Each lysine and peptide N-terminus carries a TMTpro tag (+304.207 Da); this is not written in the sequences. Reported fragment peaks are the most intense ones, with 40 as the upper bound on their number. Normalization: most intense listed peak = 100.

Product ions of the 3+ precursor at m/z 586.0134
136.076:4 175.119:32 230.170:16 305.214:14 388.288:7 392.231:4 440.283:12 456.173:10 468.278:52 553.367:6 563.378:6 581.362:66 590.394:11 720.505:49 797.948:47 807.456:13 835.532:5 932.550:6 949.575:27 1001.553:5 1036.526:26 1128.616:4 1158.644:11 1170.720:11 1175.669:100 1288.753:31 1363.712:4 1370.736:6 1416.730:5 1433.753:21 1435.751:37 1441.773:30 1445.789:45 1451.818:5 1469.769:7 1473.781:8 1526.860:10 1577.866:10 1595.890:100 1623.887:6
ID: YLPENDLKR
Estimated confidence: confident
Modifications: only the fixed ones; Molecular formula: C67[13C]14H132N16[15N]4O22; Backbone bonds with an ion: 6 of 8; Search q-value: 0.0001; Taxon: Mus musculus; Residues the ladder does not order: P3-E4, L7-K8
Peak assignments: 175.119: y1, 720.505: y3, 835.532: y4, 949.575: y5, 1175.669: y7, 1288.753: y8, 468.278: b1, 581.362: b2, 807.456: b4, 1036.526: b6, 590.394: y2-NH3, 932.550: y5-NH3, 1158.644: y7-NH3, 440.283: a1, 553.367: a2, 456.173: int PEND, 1001.553: int PENDLK, 136.076: imm(Y), 305.214: cleaved tag

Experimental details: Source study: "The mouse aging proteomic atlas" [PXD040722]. The sample was prepared from Mus musculus. Sample details: strain: C57BL/6J; genotype: wild type; mixed in run: ages 6, 15, 24 and 30 months. Proteins were cut into peptides with trypsin. MS instrument: Orbitrap Fusion Lumos.